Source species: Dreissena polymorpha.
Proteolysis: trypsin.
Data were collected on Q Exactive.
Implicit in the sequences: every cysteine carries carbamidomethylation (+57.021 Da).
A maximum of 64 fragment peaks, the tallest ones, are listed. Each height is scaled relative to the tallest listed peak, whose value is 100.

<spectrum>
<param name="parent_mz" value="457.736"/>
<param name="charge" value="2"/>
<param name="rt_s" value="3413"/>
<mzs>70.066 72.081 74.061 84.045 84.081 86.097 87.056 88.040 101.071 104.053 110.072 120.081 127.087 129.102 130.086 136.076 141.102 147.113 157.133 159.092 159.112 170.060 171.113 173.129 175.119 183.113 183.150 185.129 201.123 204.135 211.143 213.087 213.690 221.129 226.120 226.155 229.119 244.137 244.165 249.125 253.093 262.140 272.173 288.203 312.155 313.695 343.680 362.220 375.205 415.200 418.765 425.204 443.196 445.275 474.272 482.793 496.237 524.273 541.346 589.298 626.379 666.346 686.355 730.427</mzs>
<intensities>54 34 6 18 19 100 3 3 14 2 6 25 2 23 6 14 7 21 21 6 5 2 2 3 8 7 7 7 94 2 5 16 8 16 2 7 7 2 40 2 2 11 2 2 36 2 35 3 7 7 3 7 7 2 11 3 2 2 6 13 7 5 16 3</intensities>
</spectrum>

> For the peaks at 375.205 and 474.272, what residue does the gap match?
The residue matching the gap of 99.067 is valine (V), residue mass 99.068.

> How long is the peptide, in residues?
8 residues.

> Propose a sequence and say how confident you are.
DLPDVMPK (99%)

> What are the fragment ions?
y1	147.113
y2	244.165
y3	375.205
y4	474.272
y5	589.298
y6	686.355
y6(2+)	343.680
b2	229.119
y1-H2O	129.102
y1-NH3	130.086
y2-H2O	226.155
a1	88.040
a2	201.123
internal-LP-CO	183.150
internal-LP	211.143
internal-PD	213.087
internal-PDV	312.155
internal-PDVM	443.196
immonium P	70.066
immonium V	72.081
immonium K-NH3	84.081
immonium L/I	86.097
immonium M	104.053

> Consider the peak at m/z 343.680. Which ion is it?
The signal at m/z 343.680 corresponds to y6(2+), namely the last 6 residues (PDVMPK), charge 2+.